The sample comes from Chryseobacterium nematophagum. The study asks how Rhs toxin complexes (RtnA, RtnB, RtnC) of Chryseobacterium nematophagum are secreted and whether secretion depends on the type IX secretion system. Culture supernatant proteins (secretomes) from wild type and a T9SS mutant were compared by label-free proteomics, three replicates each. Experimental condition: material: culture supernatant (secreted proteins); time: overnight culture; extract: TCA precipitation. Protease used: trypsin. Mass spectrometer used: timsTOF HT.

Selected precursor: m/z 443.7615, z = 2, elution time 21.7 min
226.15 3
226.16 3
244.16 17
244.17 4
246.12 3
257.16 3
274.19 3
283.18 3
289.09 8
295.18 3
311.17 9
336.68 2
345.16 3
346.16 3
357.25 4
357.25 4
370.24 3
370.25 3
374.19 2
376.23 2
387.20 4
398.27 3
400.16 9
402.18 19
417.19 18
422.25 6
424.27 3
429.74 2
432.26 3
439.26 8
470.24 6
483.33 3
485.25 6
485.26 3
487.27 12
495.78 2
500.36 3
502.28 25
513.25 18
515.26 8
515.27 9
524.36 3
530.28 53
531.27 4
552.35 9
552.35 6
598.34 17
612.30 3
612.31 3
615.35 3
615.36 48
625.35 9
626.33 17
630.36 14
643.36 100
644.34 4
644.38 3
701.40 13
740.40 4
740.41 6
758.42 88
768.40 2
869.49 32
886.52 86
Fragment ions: 244.16 = y2 +PK | 357.25 = y3 +L | 630.36 = y5 +C[Carbamidomethyl]L | 701.40 = y6 +A | 758.42 = y7 +G | 257.16 = b3 +KGA | 417.19 = b4 +C[Carbamidomethyl] | 530.28 = b5 +L | 643.36 = b6 +L | 740.41 = b7 +P | 400.16 = b4-17 | 513.25 = b5-17 | 625.35 = b6-18 | 626.33 = b6-17 | 502.28 = a5 | 615.36 = a6 | 886.52 = p | 289.09 = int(GAC[Carbamidomethyl]) | 387.20 = int(C[Carbamidomethyl]LL) | 402.18 = int(GAC[Carbamidomethyl]L)
Candidate: KGAC[Carbamidomethyl]LLPK
Confidence: 99%
Mods: carbamidomethylation on C4
Elemental formula: C39H71N11O10S
Mass error: -2.4 ppm
Matched intensity: 71%
Bond coverage: 7 of 7
Protein match: Albumin (ALB, P02769)
Residues: 197-204
Organism: Bos taurus
Measured neutral mass: 885.508 Da
Peptide ends: one end was not made by the enzyme
Order not fixed by the main ion series: none